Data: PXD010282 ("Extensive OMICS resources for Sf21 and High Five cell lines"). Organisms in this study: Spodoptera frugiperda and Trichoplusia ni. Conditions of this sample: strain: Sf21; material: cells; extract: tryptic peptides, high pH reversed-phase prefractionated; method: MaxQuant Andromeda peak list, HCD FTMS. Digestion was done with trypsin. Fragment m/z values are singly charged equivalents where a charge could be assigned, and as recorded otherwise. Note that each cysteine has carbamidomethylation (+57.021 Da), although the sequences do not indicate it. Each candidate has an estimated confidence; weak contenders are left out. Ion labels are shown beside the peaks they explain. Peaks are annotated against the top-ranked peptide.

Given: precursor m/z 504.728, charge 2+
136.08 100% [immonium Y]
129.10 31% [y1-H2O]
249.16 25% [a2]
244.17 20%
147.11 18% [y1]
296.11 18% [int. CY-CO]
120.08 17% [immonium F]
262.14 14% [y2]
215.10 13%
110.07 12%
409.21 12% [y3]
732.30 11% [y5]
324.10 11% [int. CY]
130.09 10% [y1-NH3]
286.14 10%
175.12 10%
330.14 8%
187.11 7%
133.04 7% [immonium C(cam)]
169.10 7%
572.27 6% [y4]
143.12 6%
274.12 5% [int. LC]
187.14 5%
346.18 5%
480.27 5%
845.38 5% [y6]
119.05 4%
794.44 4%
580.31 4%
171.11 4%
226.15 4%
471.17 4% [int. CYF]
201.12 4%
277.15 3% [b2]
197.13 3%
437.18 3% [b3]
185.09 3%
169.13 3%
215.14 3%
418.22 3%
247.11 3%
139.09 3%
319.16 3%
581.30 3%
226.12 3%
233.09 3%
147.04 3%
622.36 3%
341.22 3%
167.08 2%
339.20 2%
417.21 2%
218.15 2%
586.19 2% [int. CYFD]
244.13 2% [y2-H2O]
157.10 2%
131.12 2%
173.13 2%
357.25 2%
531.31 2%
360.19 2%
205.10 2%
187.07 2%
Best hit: YLCYFDK, probability 0.99
Formula: C48H65N9O13S; Theoretical neutral mass: 1007.4423 Da; Share of listed intensity explained: 61%; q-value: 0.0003; Precursor neutral mass: 1007.441 Da; Residues the ladder does not order: none